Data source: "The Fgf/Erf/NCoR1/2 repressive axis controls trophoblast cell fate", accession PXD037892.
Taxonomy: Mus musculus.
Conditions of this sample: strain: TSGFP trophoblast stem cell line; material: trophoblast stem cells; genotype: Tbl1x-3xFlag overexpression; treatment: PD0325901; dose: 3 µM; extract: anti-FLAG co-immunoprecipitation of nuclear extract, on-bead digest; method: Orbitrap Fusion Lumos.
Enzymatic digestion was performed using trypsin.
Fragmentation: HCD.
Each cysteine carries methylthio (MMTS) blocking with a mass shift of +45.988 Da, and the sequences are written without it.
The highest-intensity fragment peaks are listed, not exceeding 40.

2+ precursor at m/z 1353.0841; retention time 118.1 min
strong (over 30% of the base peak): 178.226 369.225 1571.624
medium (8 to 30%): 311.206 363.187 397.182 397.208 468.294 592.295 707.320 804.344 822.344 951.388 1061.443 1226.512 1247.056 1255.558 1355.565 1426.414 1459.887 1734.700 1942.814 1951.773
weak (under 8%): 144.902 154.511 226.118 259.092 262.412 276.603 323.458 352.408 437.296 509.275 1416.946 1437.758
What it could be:
1. LSTGPALDSEYSEEFQEDDTQSEK, fairly high, 90%
Formula: C113H169N27O50
Mass error: +0.9 ppm
Intensity explained: 47%
Cleavages seen: 9 of 23
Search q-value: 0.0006
Peak labels: 1571.62 y13, 1734.70 y14, 951.39 y8, 363.19 y3, 1355.57 y11, 592.30 y5, 707.32 y6, 1226.51 y10, 822.34 y7, 1061.44 y9-H2O, 397.21 internal-PALD, 804.34 y7-H2O, 509.28 b6-H2O, 226.12 internal-GPA, 259.09 internal-EE